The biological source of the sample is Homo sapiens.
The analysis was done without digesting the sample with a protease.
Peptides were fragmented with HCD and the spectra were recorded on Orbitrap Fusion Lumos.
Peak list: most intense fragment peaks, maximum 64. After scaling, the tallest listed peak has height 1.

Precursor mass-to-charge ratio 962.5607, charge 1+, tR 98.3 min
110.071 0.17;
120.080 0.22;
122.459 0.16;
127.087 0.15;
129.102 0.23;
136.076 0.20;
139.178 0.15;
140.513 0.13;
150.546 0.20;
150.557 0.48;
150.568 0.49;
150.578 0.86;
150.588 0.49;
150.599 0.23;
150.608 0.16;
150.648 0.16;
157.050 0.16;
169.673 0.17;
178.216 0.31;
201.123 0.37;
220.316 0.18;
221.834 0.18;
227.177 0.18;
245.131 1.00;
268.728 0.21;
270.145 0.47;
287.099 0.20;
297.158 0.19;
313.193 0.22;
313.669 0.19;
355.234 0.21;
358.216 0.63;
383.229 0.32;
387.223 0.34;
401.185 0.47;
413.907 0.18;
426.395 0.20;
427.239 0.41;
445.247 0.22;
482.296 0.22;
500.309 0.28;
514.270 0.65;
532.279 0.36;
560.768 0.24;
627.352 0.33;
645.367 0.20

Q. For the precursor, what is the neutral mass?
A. Using (m/z − 1.00728) × 1, the mass is 961.553 Da.

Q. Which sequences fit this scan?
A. MLLSSLVSL (0.98)

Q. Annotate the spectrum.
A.
* 245.131 = b2
* 514.270 = b5-H2O
* 358.216 = b3
* 427.239 = b4-H2O
* 201.123 = y2-H2O
* 532.279 = b5
* 387.223 = internal SSLV
* 627.352 = b6-H2O
* 500.309 = y5-H2O
* 445.247 = b4
* 645.367 = b6

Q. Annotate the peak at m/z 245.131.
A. The peak at m/z 245.131 belongs to b2, i.e. the first 2 residues (ML), charge 1+.

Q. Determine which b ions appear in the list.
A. b2, b3, b4, b5 and b6.